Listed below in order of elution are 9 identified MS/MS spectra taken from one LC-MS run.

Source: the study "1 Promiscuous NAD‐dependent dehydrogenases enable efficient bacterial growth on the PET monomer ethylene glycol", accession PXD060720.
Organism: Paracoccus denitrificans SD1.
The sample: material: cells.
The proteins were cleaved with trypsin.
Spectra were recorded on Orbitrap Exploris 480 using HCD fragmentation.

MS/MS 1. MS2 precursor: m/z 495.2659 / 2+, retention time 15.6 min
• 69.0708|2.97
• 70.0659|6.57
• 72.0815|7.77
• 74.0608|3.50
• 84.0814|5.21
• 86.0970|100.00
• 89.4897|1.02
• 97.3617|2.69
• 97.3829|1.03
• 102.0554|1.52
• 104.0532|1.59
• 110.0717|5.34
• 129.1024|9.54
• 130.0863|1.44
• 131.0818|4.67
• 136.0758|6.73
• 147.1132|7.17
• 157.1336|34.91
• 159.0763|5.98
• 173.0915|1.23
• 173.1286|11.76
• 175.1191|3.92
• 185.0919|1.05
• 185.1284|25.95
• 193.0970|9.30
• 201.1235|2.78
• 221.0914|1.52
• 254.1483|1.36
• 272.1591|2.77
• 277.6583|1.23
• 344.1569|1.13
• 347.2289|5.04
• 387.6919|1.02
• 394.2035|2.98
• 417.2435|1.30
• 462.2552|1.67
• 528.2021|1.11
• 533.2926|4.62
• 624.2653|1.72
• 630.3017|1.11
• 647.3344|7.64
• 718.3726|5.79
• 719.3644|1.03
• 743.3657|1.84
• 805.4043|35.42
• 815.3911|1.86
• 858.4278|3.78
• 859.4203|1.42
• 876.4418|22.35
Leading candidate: IASANADSIK (prob. 95%)
PTMs: none | From protein: Polyribonucleotide nucleotidyltransferase (pnp, A1B5P9) | Order taken from the database: S8-I9
What each peak is:
147.11	y1+
347.23	y3+
462.26	y4+
533.29	y5+
647.33	y6+
718.37	y7+
805.40	y8+
876.44	y9+
185.13	b2+
272.16	b3+
129.10	y1-H2O+
130.09	y1-NH3+
394.20	y8-H2O++
858.43	y9-H2O+
859.42	y9-NH3+
254.15	b3-H2O+
157.13	a2+
131.08	int. AS-CO
159.08	int. AS
173.13	int. SI-CO
201.12	int. SI
344.16	int. ASAN
84.08	K-NH3 immonium
86.10	L/I immonium

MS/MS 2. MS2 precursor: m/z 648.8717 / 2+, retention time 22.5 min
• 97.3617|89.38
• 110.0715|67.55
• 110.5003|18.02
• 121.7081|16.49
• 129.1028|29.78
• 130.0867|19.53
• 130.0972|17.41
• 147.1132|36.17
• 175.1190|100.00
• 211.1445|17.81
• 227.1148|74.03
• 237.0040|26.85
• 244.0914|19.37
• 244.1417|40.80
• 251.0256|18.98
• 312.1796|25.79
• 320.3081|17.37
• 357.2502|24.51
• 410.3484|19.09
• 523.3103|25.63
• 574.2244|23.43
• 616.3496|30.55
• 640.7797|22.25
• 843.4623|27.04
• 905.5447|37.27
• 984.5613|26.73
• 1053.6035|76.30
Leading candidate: SRPIPSGQVTVR (prob. 90%)
PTMs: none | From protein: 4-hydroxybenzoate octaprenyltransferase (ubiA, A1AZP3) | Order taken from the database: S1-R2, P3-I4, P5-V11
What each peak is:
175.12	y1+
843.46	y8+
1053.60	y10+
244.14	b2+
227.11	b2-NH3+

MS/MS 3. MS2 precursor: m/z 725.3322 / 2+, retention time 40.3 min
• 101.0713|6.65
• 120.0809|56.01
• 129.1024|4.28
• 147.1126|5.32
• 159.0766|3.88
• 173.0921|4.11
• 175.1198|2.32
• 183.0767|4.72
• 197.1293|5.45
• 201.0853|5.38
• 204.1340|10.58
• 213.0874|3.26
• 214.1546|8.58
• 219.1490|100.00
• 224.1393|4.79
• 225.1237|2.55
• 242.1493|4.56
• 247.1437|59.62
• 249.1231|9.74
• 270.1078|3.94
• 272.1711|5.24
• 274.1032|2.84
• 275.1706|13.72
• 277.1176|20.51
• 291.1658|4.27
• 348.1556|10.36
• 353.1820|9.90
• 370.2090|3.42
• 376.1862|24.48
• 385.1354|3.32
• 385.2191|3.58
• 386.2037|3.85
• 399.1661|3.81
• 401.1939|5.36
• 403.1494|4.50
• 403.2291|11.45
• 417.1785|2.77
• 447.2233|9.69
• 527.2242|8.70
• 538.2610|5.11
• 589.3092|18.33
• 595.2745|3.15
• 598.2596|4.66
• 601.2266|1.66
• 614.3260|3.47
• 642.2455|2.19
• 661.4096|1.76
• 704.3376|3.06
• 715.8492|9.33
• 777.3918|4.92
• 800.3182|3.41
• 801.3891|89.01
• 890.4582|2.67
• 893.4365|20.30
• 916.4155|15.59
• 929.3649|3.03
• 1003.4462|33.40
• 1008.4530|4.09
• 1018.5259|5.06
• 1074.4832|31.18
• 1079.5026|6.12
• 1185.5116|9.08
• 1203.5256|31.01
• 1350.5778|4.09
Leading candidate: VFEASDPDWQAGK (prob. 99%)
PTMs: none | From protein: Transcriptional regulator MraZ (mraZ, A1AZK0) | Order taken from the database: V1-F2
What each peak is:
147.11	y1+
204.13	y2+
275.17	y3+
403.23	y4+
589.31	y5+
704.34	y6+
801.39	y7+
401.19	y7++
916.42	y8+
1003.45	y9+
1074.48	y10+
1203.53	y11+
247.14	b2+
376.19	b3+
447.22	b4+
129.10	y1-H2O+
385.22	y4-H2O+
386.20	y4-NH3+
1185.51	y11-H2O+
219.15	a2+
159.08	int. AS
173.09	int. EA-CO
183.08	int. EA-H2O
201.09	int. EA
213.09	int. DP
249.12	int. FE-CO
274.10	int. ASD
277.12	int. FE
348.16	int. FEA
399.17	int. PDW
527.22	int. PDWQ
598.26	int. PDWQA
101.07	Q immonium
120.08	F immonium

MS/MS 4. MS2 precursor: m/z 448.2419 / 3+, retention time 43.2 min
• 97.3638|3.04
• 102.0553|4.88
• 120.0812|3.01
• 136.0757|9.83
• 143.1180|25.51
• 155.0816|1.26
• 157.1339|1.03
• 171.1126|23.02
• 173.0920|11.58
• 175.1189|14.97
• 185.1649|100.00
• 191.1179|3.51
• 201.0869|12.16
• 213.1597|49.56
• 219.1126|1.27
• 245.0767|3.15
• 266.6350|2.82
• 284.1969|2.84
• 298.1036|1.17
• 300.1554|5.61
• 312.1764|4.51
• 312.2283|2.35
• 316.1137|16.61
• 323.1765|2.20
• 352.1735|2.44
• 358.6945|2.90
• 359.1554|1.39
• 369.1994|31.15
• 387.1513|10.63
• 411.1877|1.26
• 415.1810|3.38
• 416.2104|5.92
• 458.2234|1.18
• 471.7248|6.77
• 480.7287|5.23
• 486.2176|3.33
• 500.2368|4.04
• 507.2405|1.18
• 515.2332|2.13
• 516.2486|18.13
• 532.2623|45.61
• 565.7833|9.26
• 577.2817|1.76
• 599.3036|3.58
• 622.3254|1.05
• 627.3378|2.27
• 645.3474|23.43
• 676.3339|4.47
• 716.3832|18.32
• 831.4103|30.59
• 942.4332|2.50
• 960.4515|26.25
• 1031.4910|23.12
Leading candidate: VLVAEDALYGHR (prob. 99%)
PTMs: none | From protein: Electron transfer flavoprotein subunit alpha (etfA, P38974) | Order taken from the database: none
What each peak is:
175.12	y1+
312.18	y2+
369.20	y3+
532.26	y4+
266.64	y4++
645.35	y5+
323.18	y5++
716.38	y6+
358.69	y6++
831.41	y7+
416.21	y7++
960.45	y8+
480.73	y8++
1031.49	y9+
516.25	y9++
565.78	y10++
622.33	y11++
213.16	b2+
312.23	b3+
627.34	b6+
352.17	y3-NH3+
515.23	y4-NH3+
471.72	y8-H2O++
507.24	y9-H2O++
185.16	a2+
143.12	int. VA-CO
171.11	int. VA
173.09	int. AE-CO
201.09	int. AE
245.08	int. ED
284.20	int. LVA
298.10	int. AED-H2O
300.16	int. VAE
316.11	int. AED
387.15	int. AEDA
415.18	int. VAED
102.06	E immonium
136.08	Y immonium

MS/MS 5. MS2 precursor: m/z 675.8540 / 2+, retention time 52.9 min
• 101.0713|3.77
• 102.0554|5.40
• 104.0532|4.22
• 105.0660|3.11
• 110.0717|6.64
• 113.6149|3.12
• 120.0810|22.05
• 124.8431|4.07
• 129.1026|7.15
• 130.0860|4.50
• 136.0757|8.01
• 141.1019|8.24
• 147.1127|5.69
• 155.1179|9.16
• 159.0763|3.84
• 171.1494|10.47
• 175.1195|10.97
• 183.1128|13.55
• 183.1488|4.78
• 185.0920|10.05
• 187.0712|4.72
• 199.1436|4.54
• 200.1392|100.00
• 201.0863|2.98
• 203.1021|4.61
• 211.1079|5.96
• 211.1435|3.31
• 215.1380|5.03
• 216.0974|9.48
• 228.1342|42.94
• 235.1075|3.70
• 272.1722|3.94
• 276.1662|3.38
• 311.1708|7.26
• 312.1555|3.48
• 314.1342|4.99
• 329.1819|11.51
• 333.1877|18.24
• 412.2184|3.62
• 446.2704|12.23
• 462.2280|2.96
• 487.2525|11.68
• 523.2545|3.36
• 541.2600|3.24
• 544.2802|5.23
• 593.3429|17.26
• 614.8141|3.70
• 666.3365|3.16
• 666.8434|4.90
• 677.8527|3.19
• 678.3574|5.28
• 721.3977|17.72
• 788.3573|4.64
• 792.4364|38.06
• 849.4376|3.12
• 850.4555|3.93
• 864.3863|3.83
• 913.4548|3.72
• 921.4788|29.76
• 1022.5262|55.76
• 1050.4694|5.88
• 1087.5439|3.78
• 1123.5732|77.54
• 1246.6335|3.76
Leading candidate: NLTTEAQFLGTR (prob. 99%)
PTMs: none | From protein: Import inner membrane translocase, subunit Tim44 (Pden_2786, A1B5S6) | Order taken from the database: N1-L2
What each peak is:
175.12	y1+
276.17	y2+
333.19	y3+
446.27	y4+
593.34	y5+
721.40	y6+
792.44	y7+
921.48	y8+
1022.53	y9+
1123.57	y10+
228.13	b2+
329.18	b3+
211.11	b2-NH3+
311.17	b3-H2O+
312.16	b3-NH3+
412.22	b4-H2O+
541.26	b5-H2O+
200.14	a2+
666.84	prec-H2O++
159.08	int. GT
185.09	int. TT-H2O
201.09	int. EA
203.10	int. TT
215.14	int. LT
101.07	Q immonium
102.06	E immonium
120.08	F immonium

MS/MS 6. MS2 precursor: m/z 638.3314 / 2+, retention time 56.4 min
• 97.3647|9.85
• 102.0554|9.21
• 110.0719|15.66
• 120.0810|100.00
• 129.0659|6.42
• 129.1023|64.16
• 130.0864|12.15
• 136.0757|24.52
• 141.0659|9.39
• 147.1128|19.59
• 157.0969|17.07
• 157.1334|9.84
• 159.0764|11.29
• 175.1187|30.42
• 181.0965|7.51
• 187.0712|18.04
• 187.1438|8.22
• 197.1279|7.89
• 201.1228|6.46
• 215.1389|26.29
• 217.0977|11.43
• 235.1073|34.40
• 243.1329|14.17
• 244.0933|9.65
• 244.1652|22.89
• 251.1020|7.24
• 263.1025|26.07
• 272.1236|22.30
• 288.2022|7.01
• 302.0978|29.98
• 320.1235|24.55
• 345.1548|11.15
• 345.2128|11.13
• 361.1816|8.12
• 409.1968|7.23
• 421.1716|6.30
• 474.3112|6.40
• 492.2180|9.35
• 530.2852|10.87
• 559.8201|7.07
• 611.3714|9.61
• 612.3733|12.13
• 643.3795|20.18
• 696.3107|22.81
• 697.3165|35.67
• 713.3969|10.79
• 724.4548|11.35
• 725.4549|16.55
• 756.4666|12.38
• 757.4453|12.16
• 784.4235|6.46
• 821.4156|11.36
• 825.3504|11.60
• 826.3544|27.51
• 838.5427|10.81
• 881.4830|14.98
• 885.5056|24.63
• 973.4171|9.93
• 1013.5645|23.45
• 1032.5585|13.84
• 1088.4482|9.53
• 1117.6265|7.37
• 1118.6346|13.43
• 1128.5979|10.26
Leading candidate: FDGAEILNATPK (prob. 99%)
PTMs: none | From protein: Oligopeptide/dipeptide ABC transporter, ATPase subunit (Pden_1325, A1B1N6) | Order taken from the database: L7-A9
What each peak is:
147.11	y1+
244.17	y2+
345.21	y3+
643.38	y6+
756.47	y7+
885.51	y8+
1013.56	y10+
1128.60	y11+
263.10	b2+
320.12	b3+
129.10	y1-H2O+
130.09	y1-NH3+
235.11	a2+
244.09	int. DGA
102.06	E immonium
120.08	F immonium

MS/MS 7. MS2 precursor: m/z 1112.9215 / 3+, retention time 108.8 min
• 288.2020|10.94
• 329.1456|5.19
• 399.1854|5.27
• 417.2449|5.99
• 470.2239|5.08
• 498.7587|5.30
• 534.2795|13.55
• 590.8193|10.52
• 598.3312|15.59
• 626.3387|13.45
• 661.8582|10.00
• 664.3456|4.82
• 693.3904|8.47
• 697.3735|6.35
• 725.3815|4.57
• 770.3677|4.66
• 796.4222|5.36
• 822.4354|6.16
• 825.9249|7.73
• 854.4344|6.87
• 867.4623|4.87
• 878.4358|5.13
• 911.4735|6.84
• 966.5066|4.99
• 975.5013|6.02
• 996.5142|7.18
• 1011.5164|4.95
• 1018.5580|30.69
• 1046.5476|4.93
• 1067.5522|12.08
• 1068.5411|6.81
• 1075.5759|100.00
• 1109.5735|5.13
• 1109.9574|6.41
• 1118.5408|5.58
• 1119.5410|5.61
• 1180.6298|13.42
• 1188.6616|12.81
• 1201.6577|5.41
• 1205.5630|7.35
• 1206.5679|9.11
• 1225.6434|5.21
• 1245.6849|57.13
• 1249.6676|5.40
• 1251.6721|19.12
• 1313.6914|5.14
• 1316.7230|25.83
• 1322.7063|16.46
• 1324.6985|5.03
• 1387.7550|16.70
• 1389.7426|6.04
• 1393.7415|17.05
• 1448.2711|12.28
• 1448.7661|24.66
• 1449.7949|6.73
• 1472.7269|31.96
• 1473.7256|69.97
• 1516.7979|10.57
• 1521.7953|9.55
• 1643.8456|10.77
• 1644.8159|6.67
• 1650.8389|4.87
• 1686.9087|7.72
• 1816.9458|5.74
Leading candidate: RIEAGAPTAEALAAAQEGLEAAGIGPVEYLELR (prob. 99%)
PTMs: none | From protein: Pantothenate synthetase (panC, A1B2L1) | Order taken from the database: R1-A6, P7-T8, P26-V27, Y29-L30, L32-R33
What each peak is:
288.20	y2+
417.24	y3+
693.39	y5+
822.44	y6+
1018.56	y8+
1075.58	y9+
1188.66	y10+
1245.68	y11+
1316.72	y12+
1387.76	y13+
1516.80	y14+
1686.91	y16+
598.33	b6+
796.42	b8+
867.46	b9+
996.51	b10+
498.76	b10++
1067.55	b11+
534.28	b11++
1180.63	b12+
590.82	b12++
1251.67	b13+
626.34	b13++
1322.71	b14+
661.86	b14++
1393.74	b15+
697.37	b15++
1521.80	b16+
1650.84	b17+
825.92	b17++
854.43	b18++
975.50	b20++
1046.55	b22++
966.51	b20-H2O++
1313.69	b28-H2O++
329.15	int. AQE
399.19	int. PTAE
470.22	int. PTAEA

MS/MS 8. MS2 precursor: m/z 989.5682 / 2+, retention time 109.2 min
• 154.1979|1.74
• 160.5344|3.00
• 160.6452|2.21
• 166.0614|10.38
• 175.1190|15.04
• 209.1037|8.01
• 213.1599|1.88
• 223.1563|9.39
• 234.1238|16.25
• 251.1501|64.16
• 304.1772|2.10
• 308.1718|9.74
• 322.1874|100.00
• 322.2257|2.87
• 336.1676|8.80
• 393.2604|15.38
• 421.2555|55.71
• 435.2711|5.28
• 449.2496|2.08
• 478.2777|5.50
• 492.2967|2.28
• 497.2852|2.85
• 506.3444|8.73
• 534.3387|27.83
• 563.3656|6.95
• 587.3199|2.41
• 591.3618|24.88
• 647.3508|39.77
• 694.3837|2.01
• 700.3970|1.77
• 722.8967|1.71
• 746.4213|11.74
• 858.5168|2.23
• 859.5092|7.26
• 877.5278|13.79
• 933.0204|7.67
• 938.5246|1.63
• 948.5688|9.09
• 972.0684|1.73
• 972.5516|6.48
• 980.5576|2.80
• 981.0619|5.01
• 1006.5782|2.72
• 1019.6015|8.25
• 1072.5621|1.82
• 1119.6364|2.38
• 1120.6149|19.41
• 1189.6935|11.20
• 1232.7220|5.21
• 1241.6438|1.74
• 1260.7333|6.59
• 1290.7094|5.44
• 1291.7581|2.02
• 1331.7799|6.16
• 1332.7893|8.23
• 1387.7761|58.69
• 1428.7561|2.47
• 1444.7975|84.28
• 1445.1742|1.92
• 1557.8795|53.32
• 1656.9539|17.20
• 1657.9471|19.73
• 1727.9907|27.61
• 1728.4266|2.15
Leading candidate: LHAVLGPGINFIVPFLDR (prob. 99%)
PTMs: none | From protein: SPFH domain, Band 7 family protein (Pden_0057, A1AY30) | Order taken from the database: G8-I9, P14-D17
What each peak is:
175.12	y1+
647.35	y5+
746.42	y6+
859.51	y7+
1006.58	y8+
1120.61	y9+
1290.71	y11+
1387.78	y12+
694.38	y12++
1444.80	y13+
722.90	y13++
1557.88	y14+
1656.95	y15+
1727.99	y16+
933.02	y17++
251.15	b2+
322.19	b3+
421.26	b4+
534.34	b5+
591.36	b6+
858.52	b9+
972.55	b10+
1119.64	b11+
1232.72	b12+
1331.78	b13+
304.18	b3-H2O+
478.28	b10-NH3++
223.16	a2+
393.26	a4+
506.34	a5+
563.37	a6+
980.56	prec-H2O++
981.06	prec-NH3++
209.10	int. HA
213.16	int. VL
308.17	int. HAV
1332.79	b13+ isotope
1657.95	y15+ isotope

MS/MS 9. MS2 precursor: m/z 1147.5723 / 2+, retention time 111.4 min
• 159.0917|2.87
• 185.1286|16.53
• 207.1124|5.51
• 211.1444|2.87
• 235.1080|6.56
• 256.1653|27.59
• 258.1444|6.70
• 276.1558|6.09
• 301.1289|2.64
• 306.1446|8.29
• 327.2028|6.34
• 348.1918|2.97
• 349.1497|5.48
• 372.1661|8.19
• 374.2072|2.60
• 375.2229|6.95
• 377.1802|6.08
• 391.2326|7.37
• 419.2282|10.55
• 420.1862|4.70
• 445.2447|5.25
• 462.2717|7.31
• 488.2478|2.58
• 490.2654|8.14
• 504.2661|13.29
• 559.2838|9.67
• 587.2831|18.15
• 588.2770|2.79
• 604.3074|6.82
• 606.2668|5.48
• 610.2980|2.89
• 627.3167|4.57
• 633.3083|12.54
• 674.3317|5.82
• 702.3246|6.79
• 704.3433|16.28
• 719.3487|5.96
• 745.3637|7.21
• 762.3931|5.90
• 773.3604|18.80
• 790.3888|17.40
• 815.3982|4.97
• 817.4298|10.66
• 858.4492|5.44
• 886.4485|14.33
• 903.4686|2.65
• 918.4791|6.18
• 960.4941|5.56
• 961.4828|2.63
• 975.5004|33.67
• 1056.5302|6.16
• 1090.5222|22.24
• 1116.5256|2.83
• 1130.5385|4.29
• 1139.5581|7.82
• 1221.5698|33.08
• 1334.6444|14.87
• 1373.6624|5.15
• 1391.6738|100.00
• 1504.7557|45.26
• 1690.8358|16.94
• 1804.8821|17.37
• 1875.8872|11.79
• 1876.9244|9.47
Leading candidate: ALAYANWLGLMDGTLAEEVEK (prob. 99%)
PTMs: none | From protein: Malate synthase G (glcB, A1B9C3) | Order taken from the database: A1-L2, E20-K21
What each peak is:
276.16	y2+
375.22	y3+
504.27	y4+
633.31	y5+
704.34	y6+
817.43	y7+
918.48	y8+
975.50	y9+
1090.52	y10+
1221.57	y11+
1334.64	y12+
1391.67	y13+
1504.76	y14+
1690.84	y15+
1804.88	y16+
185.13	b2+
256.17	b3+
419.23	b4+
490.27	b5+
604.31	b6+
790.39	b7+
903.47	b8+
960.49	b9+
258.14	y2-H2O+
1373.66	y13-H2O+
587.28	b6-NH3+
773.36	b7-NH3+
886.45	b8-NH3+
391.23	a4+
462.27	a5+
762.39	a7+
207.11	int. AY-CO
235.11	int. AY
301.13	int. NW
306.14	int. AYA
348.19	int. LAY
349.15	int. YAN
372.17	int. ANW
420.19	int. AYAN
159.09	W immonium